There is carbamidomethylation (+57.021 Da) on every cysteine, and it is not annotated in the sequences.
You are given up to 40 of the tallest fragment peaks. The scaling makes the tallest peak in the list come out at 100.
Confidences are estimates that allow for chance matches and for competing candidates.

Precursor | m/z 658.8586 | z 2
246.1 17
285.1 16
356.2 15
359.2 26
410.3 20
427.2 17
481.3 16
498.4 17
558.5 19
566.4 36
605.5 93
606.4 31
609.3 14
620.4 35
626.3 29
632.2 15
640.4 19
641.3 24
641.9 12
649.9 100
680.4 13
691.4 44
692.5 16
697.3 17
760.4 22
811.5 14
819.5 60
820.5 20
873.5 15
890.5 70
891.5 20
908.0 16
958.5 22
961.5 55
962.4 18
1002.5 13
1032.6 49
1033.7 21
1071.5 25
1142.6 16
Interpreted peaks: 246.1 (y2), 359.2 (y3), 620.4 (y5), 691.4 (y6), 819.5 (y7), 890.5 (y8), 961.5 (y9), 1032.6 (y10), 566.4 (y11++), 285.1 (b3), 356.2 (b4), 427.2 (b5), 626.3 (b7), 697.3 (b8), 811.5 (b9), 958.5 (b10), 1071.5 (b11), 1142.6 (b12), 873.5 (y8-NH3), 609.3 (b7-NH3), 680.4 (b8-NH3), 410.3 (y7++ or b5-NH3), 481.3 (y9++ or b6-NH3), 649.9 (prec-H2O++), 692.5 (y6 13C), 820.5 (y7 13C), 891.5 (y8 13C), 962.4 (y9 13C), 1033.7 (y10 13C)
Best match: ANVAAAQANFLAR (0.99)
Modified residues: none | Chemical formula: C57H93N19O17 | Mass error: +2.2 ppm | Backbone bonds with an ion: 11 of 12 | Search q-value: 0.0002 | Species: Ceratopteris richardii | Measured neutral mass: 1315.703 Da

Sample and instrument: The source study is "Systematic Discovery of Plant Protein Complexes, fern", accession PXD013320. The biological material was derived from Ceratopteris richardii. Recorded for this sample: run type: fraction series; material: frond extract; extract: native extract, size exclusion chromatography. The digesting enzyme was trypsin. The measurements were made on Orbitrap Fusion. MS2 resolution: low (0.5 m/z tolerance).